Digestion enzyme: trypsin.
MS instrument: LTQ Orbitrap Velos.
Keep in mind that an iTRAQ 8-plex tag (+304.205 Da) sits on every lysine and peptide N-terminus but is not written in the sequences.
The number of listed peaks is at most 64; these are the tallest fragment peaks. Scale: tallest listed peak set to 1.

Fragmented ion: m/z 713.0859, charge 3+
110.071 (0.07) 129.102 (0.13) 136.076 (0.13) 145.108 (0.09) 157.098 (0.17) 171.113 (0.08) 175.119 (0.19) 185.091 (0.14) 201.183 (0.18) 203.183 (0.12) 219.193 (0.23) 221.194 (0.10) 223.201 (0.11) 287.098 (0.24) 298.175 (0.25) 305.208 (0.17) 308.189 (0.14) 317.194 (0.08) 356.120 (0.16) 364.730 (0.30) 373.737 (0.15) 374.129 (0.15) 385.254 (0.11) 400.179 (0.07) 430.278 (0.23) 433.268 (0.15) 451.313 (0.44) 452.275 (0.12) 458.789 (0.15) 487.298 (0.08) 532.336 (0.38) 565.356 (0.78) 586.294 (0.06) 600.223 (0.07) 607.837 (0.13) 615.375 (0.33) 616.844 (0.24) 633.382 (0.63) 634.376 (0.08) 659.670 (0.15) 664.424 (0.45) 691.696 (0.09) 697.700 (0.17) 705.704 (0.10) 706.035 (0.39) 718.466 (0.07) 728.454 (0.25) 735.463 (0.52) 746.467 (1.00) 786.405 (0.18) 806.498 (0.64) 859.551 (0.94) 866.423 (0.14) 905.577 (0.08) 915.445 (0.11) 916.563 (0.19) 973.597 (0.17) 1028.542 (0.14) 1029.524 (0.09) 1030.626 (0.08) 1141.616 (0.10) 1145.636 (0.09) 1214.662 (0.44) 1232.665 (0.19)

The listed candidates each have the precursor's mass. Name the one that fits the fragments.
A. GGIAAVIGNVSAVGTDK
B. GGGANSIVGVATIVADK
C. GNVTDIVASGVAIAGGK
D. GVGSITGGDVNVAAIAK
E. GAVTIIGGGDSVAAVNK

E = GAVTIIGGGDSVAAVNK. b and y ions that find a matching peak: 2 for A, 1 for B, 2 for C, 1 for D and 16 for E.

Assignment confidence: secure, 99%
Fragment assignments: 746.467 (b5) | 859.551 (b6) | 565.356 (y2) | 806.498 (y5) | 633.382 (b4) | 735.463 (y4) | 664.424 (y3) | 1214.662 (b11-H2O) | 451.313 (y1) | 532.336 (b3) | 615.375 (b4-H2O) | 728.454 (b5-H2O) | 287.098 (GGGD internal) | 916.563 (b7) | 1232.665 (b11) | 973.597 (b8) | 305.208 (tag ion) | 433.268 (b2) | 1145.636 (b10) | 905.577 (y6) | 1030.626 (b9) | 171.113 (AV internal) | 718.466 (a5)